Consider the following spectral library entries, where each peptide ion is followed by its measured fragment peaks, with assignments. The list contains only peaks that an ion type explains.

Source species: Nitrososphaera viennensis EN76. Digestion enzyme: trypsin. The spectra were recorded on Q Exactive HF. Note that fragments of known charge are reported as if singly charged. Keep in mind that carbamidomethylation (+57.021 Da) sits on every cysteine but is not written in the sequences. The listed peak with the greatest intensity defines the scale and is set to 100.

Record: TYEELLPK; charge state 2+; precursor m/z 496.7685
1. mass=70.07;height=32 <imm. P>
2. mass=74.06;height=15 <a(1)>
3. mass=84.04;height=9 <imm. E-H2O>
4. mass=84.08;height=13 <imm. K-NH3>
5. mass=86.10;height=34 <imm. L/I>
6. mass=129.10;height=26 <y(1)-H2O>
7. mass=136.08;height=94 <imm. Y>
8. mass=147.11;height=10 <y(1)>
9. mass=226.15;height=7 <y(2)-H2O>
10. mass=237.12;height=100 <a(2)>
11. mass=244.17;height=60 <y(2)>
12. mass=259.09;height=8 <internal-EE>
13. mass=265.12;height=12 <b(2)>
14. mass=354.17;height=9 <internal-EEL-H2O>
15. mass=357.25;height=7 <y(3)>
16. mass=372.18;height=13 <internal-EEL>
17. mass=599.37;height=7 <y(5)>
18. mass=728.42;height=34 <y(6)>
Match confidence: high

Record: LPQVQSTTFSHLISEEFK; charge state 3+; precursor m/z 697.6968
1. mass=147.11;height=17 <y(1)>
2. mass=183.15;height=20 <a(2)>
3. mass=211.14;height=16 <b(2)>
4. mass=277.15;height=15 <y(2)-NH3>
5. mass=294.18;height=33 <y(2)>
6. mass=325.19;height=24 <internal-PQV>
7. mass=639.30;height=39 <y(5)>
8. mass=752.38;height=34 <y(6)>
9. mass=763.38;height=19 <y(13)^2+>
10. mass=865.46;height=33 <y(7)>
11. mass=876.94;height=27 <y(15)^2+>
12. mass=932.46;height=33 <y(16)-NH3^2+>
13. mass=1977.99;height=100 <y(17)>
Match confidence: high

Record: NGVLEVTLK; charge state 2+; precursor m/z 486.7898
1. mass=72.08;height=59 <imm. V>
2. mass=84.08;height=8 <imm. K-NH3>
3. mass=86.10;height=48 <imm. L/I>
4. mass=87.06;height=14 <a(1)>
5. mass=129.10;height=20 <y(1)-H2O>
6. mass=130.09;height=6 <y(1)-NH3>
7. mass=144.08;height=13 <a(2)>
8. mass=147.11;height=17 <y(1)>
9. mass=172.07;height=58 <b(2)>
10. mass=173.13;height=12 <internal-VT-CO>
11. mass=201.12;height=9 <internal-VT>
12. mass=243.13;height=10 <internal-LE>
13. mass=253.13;height=7 <b(3)-H2O>
14. mass=254.11;height=11 <b(3)-NH3>
15. mass=260.20;height=14 <y(2)>
16. mass=271.14;height=42 <b(3)>
17. mass=342.20;height=6 <internal-VLE>
18. mass=361.24;height=21 <y(3)>
19. mass=443.25;height=8 <internal-LEVT>
20. mass=460.31;height=23 <y(4)>
21. mass=589.36;height=35 <y(5)>
22. mass=702.44;height=100 <y(6)>
23. mass=801.51;height=11 <y(7)>
24. mass=858.53;height=12 <y(8)>
Match confidence: high

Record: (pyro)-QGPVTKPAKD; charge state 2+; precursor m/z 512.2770
1. mass=72.08;height=13 <imm. V>
2. mass=84.08;height=35 <imm. K-NH3>
3. mass=262.14;height=13 <y(2)>
4. mass=266.11;height=61 <b(3)>
5. mass=297.19;height=49 <internal-KPA>
6. mass=337.19;height=100 <b(7)-H2O^2+>
7. mass=425.29;height=21 <internal-KPAK>
8. mass=428.25;height=14 <y(8)^2+>
9. mass=430.23;height=67 <y(4)>
10. mass=448.22;height=20 <b(5)-H2O>
11. mass=466.23;height=34 <b(5)>
12. mass=558.32;height=32 <y(5)>
13. mass=659.37;height=63 <y(6)>
14. mass=1023.55;height=76 <precursor>
Match confidence: high

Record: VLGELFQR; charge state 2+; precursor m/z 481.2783
1. mass=72.08;height=57 <imm. V>
2. mass=84.04;height=7 <imm. E-H2O>
3. mass=86.10;height=99 <imm. L/I>
4. mass=101.07;height=10 <imm. Q>
5. mass=120.08;height=9 <imm. F>
6. mass=143.12;height=8 <internal-LG-CO>
7. mass=171.11;height=13 <internal-LG>
8. mass=175.12;height=7 <y(1)>
9. mass=185.16;height=51 <a(2)>
10. mass=213.16;height=15 <b(2)>
11. mass=450.24;height=7 <y(3)>
12. mass=563.33;height=14 <y(4)>
13. mass=749.39;height=100 <y(6)>
14. mass=862.48;height=19 <y(7)>
Match confidence: high